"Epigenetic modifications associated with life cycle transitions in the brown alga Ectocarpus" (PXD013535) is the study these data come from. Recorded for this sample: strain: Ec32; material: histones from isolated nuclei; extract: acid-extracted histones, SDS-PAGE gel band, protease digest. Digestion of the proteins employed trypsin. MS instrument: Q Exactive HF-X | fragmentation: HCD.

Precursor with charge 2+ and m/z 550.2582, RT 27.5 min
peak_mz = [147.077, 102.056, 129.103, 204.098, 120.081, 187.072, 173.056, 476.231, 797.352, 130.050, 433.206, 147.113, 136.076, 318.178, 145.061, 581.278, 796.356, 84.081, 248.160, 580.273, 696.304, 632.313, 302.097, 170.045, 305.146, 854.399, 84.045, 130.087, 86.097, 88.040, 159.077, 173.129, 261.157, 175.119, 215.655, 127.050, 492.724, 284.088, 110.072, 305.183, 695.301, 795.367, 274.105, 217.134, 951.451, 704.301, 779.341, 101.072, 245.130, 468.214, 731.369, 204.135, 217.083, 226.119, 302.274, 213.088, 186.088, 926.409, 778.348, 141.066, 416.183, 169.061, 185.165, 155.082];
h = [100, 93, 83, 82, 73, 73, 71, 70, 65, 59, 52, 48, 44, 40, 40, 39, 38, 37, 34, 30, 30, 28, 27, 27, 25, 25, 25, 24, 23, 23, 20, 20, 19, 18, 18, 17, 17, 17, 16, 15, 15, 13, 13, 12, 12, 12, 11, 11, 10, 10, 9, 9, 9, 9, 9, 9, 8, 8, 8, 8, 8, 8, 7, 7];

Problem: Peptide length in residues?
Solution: Residues: 9.

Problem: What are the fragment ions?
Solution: Imm-E-H2O (84.045) | Imm-K-NH3 (84.081) | Imm-L/I (86.097) | Imm-Q (101.072) | Imm-E (102.056) | y_1-NH3 (130.050) | Imm-Y (136.076) | y_1 (147.077) | y_2-H2O (186.088) | y_2-NH3 (187.072) | y_2 (204.098) | y_3 (305.146) | y_4 (468.214) | b_5 (632.313) | b_6-CH4SO (731.369) | b_6-NH3 (778.348) | b_6 (795.367)

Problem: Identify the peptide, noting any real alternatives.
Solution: KM(+15.99)ENLYTGQ
Confidence: 99%

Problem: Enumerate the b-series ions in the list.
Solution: b5 and b6.

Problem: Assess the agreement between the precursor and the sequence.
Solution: Computed m/z 550.2581, giving +0.3 ppm error.

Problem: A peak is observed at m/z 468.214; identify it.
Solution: Ion y_4 is the peak at m/z 468.214: the last 4 residues (YTGQ), charge 1+.